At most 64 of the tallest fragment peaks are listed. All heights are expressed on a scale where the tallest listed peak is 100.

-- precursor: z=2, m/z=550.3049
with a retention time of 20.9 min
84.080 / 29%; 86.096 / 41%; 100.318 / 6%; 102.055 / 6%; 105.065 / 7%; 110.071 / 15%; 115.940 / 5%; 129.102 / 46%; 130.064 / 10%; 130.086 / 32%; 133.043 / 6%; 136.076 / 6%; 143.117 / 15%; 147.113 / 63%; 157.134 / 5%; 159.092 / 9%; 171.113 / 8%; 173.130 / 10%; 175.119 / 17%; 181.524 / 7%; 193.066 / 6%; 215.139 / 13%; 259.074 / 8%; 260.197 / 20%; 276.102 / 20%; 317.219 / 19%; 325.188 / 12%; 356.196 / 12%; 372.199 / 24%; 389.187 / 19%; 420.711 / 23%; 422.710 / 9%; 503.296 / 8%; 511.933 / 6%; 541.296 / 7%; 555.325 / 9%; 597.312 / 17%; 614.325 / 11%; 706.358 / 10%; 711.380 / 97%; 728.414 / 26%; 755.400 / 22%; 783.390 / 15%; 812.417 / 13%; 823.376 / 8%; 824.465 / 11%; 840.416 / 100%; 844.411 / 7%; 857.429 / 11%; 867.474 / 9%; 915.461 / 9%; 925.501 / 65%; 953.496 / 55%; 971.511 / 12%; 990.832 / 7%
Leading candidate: SQRPGAWGLK (confidence 0.99)
Chemical formula: C49H78N16O13; Precursor error: +1.7 ppm; Protein: Leucine rich repeat protein (TGME49_313370, A0A125YQX7); Protein positions: 546-555
Labelled peaks:
mz,ion
840.416,b8
711.380,y7-NH3
925.501,a9
147.113,y1
953.496,b9
129.102,y1-H2O
86.096,immonium L/I
130.086,y1-NH3
84.080,immonium K-NH3
728.414,y7
372.199,b3
420.711,b8^2
755.400,a7
260.197,y2
317.219,y3
597.312,b6
143.117,internal GL-CO
783.390,b7
812.417,a8
356.196,y7-NH3^2
614.325,y6-NH3
867.474,y8-NH3
159.092,immonium W
171.113,internal GL
503.296,y4
823.376,b8-NH3
541.296,prec-H2O^2

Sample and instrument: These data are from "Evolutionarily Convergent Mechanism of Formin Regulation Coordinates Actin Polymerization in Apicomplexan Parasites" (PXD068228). The sample material stems from Toxoplasma gondii ME49. The sample: strain: ME49; extract: in-gel tryptic digest. Digestion enzyme: trypsin. The instrument used was Orbitrap Eclipse.